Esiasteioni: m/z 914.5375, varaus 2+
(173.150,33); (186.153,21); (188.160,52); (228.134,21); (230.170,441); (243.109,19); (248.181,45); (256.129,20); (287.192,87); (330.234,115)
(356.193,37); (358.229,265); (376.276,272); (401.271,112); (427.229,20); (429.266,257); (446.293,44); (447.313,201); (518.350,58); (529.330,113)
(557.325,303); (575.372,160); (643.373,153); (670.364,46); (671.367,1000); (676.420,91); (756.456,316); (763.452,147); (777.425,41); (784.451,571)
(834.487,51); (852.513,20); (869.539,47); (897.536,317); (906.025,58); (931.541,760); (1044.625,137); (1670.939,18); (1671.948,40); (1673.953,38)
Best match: [+229.1629]-GAAQNIIPASTGAAK[+229.1629]
Estimated confidence: 99%
PTMs: a TMT 6/10/11-plex tag on the N-terminus and a TMT 6/10/11-plex tag on K15; Formula: C74[13C]8H140N20[15N]2O24; Intensity explained: 94%; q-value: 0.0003; Measured neutral mass: 1827.060 Da; Stretches of unproven order: none
Fragment ions:
376.276	y1 +K[+229.1629]
447.313	y2 +A
518.350	y3 +A
575.372	y4 +G
676.420	y5 +T
763.452	y6 +S
834.487	y7 +A
931.541	y8 +P
1044.625	y9 +I
287.192	b1 +[+229.1629]-G
358.229	b2 +A
429.266	b3 +A
557.325	b4 +Q
671.367	b5 +N
784.451	b6 +I
897.536	b7 +I
330.234	a2
401.271	a3
529.330	a4
643.373	a5
756.456	a6
869.539	a7
906.025	p-NH3 2+
228.134	int. NI
243.109	int. QN
256.129	int. PAS
356.193	int. QNI
427.229	int. AQNI
230.170	intact tag

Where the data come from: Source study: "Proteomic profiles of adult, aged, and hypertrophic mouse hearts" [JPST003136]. The biological material was derived from Mus musculus. Experimental condition: strain: C57BL/6J; material: heart left ventricle. Proteins were proteolysed with trypsin. Fragmentation: HCD; instrument: Q Exactive.